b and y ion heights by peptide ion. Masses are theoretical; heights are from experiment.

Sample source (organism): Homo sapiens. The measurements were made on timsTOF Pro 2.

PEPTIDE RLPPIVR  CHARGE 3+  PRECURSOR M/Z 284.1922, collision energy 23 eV
581.377 : 10 = y5; 484.324 : 100 = y4; 387.271 : 66 = y3; 367.245 : 50 = b3;
274.187 : 39 = y2; 270.192 : 18 = b2

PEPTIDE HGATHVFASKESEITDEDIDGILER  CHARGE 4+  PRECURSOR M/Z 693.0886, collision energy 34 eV
1174.559 : 13 = y10; 1120.509 : 29 = b21^2+; 1059.532 : 13 = y9; 977.943 : 28 = b18^2+;
930.489 : 63 = y8; 821.405 : 100 = b8; 815.462 : 72 = y7; 702.378 : 57 = y6;
603.300 : 14 = b6; 587.351 : 54 = y5; 530.330 : 32 = y4; 518.770 : 87 = b10^2+;
504.231 : 67 = b5; 417.246 : 29 = y3; 252.619 : 72 = b5^2+

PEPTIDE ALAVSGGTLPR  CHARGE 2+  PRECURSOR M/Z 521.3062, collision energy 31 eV
857.484 : 52 = y9; 786.447 : 34 = y8; 770.441 : 48 = b9; 687.378 : 100 = y7;
600.346 : 34 = y6; 543.325 : 23 = y5; 486.303 : 24 = y4; 385.256 : 25 = y3;
355.234 : 25 = b4; 272.172 : 35 = y2; 256.166 : 75 = b3; 185.128 : 26 = b2

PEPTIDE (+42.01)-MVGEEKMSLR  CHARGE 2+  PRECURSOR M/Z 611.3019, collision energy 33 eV
1048.546 : 51 = y9; 949.477 : 100 = y8; 892.456 : 44 = y7; 763.413 : 39 = y6;
634.370 : 56 = y5; 506.276 : 35 = y4; 459.191 : 51 = b4; 375.235 : 79 = y3;
330.148 : 28 = b3; 273.127 : 98 = b2

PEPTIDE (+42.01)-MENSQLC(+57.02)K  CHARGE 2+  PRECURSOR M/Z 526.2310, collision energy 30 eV
878.404 : 70 = y7; 749.361 : 19 = y6; 635.318 : 43 = y5; 420.228 : 19 = y3;
307.143 : 100 = y2

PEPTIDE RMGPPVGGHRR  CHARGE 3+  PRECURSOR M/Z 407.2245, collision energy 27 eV
752.387 : 17 = b8; 695.366 : 10 = b7; 681.390 : 12 = y6; 582.322 : 24 = y5;
532.283 : 24 = y10^2+; 525.300 : 14 = y4; 523.277 : 18 = b10^2+; 468.279 : 4 = y3;
466.762 : 28 = y9^2+; 445.227 : 19 = b9^2+; 442.223 : 24 = b4; 438.252 : 25 = y8^2+;
389.725 : 14 = y7^2+; 345.170 : 100 = b3; 288.149 : 32 = b2; 270.142 : 9 = b5^2+;
263.154 : 31 = y4^2+; 221.615 : 17 = b4^2+

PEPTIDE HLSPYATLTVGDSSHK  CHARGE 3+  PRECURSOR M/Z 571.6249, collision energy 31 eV
1278.632 : 3 = y12; 1140.605 : 3 = b11; 1115.569 : 7 = y11; 1044.532 : 5 = y10;
984.515 : 13 = b9; 943.484 : 14 = y9; 883.467 : 11 = b8; 830.400 : 46 = y8;
770.383 : 18 = b7; 729.353 : 59 = y7; 669.336 : 36 = b6; 630.284 : 100 = y6;
628.320 : 7 = b12^2+; 598.298 : 26 = b5; 573.263 : 15 = y5; 558.288 : 19 = y11^2+;
492.761 : 14 = b9^2+; 458.236 : 25 = y4; 435.235 : 13 = b4; 385.695 : 3 = b7^2+;
371.204 : 7 = y3; 338.182 : 3 = b3; 335.171 : 32 = b6^2+; 284.172 : 22 = y2;
251.150 : 16 = b2

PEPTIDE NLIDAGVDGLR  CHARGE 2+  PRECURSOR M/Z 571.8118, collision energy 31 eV
915.489 : 46 = y9; 802.405 : 70 = y8; 798.399 : 7 = b8; 687.378 : 45 = y7;
616.341 : 60 = y6; 559.320 : 29 = y5; 345.224 : 100 = y3; 341.218 : 29 = b3;
228.134 : 28 = b2

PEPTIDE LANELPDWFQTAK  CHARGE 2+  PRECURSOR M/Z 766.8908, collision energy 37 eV
1419.690 : 10 = y12; 1348.653 : 4 = y11; 1234.610 : 4 = y10; 1105.568 : 21 = y9;
992.484 : 100 = y8; 895.431 : 4 = y7; 780.404 : 24 = y6; 594.325 : 17 = y5;
541.298 : 31 = b5; 447.256 : 4 = y4; 428.214 : 52 = b4; 319.198 : 27 = y3;
299.171 : 39 = b3

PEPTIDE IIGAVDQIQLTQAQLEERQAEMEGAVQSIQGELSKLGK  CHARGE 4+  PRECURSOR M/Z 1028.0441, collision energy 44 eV
1529.777 : 62 = y28^2+; 1514.854 : 58 = y15; 1479.253 : 56 = y27^2+; 1386.795 : 34 = y13;
1326.669 : 59 = b24^2+; 1315.676 : 20 = y24^2+; 1287.727 : 31 = y12; 1194.613 : 38 = y22^2+;
1159.668 : 73 = y11; 1103.595 : 23 = b20^2+; 1072.636 : 61 = y10; 938.531 : 42 = b9;
831.493 : 75 = y8; 810.472 : 83 = b8; 757.930 : 39 = y15^2+; 729.420 : 36 = y14^2+;
697.388 : 70 = b7; 644.367 : 36 = y12^2+; 569.329 : 100 = b6; 532.345 : 75 = y5;
480.280 : 39 = y9^2+; 454.302 : 97 = b5; 445.313 : 53 = y4; 355.234 : 64 = b4;
284.197 : 50 = b3

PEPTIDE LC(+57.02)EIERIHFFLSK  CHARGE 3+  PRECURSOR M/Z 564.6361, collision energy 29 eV
1345.672 : 25 = b10; 1176.652 : 84 = y9; 1047.610 : 78 = y8; 801.392 : 36 = b6;
789.909 : 80 = y12^2+; 778.425 : 25 = y6; 709.893 : 51 = y11^2+; 645.372 : 64 = y10^2+;
641.366 : 44 = y5; 599.805 : 62 = b9^2+; 494.297 : 53 = y4; 389.716 : 44 = y6^2+;
274.122 : 100 = b2

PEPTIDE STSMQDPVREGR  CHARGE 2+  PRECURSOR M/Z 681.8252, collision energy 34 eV
1131.510 : 41 = b10; 1002.467 : 41 = b9; 956.491 : 47 = y8; 828.432 : 22 = y7;
713.405 : 19 = y6; 650.245 : 56 = b6; 407.159 : 100 = b4; 361.183 : 76 = y3;
276.119 : 34 = b3; 232.140 : 39 = y2

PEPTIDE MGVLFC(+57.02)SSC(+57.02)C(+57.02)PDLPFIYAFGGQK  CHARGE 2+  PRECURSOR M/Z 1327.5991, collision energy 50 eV
1527.610 : 46 = b13; 1452.752 : 46 = y13; 1414.526 : 46 = b12; 1240.672 : 38 = y11;
1202.446 : 85 = b10; 1127.588 : 38 = y10; 1042.416 : 38 = b9; 770.383 : 87 = y7;
708.321 : 21 = b6; 607.320 : 100 = y6; 548.290 : 61 = b5; 536.283 : 64 = y5

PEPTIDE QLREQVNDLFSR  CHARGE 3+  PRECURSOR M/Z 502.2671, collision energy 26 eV
868.464 : 8 = b7; 754.421 : 47 = b6; 751.373 : 48 = y6; 688.868 : 42 = y11^2+;
655.352 : 72 = b5; 637.330 : 18 = y5; 632.326 : 44 = y10^2+; 527.294 : 10 = b4;
522.303 : 100 = y4; 492.249 : 49 = b8^2+; 425.725 : 41 = y7^2+; 409.219 : 51 = y3;
376.190 : 51 = y6^2+; 328.180 : 68 = b5^2+; 319.169 : 65 = y5^2+; 262.151 : 41 = y2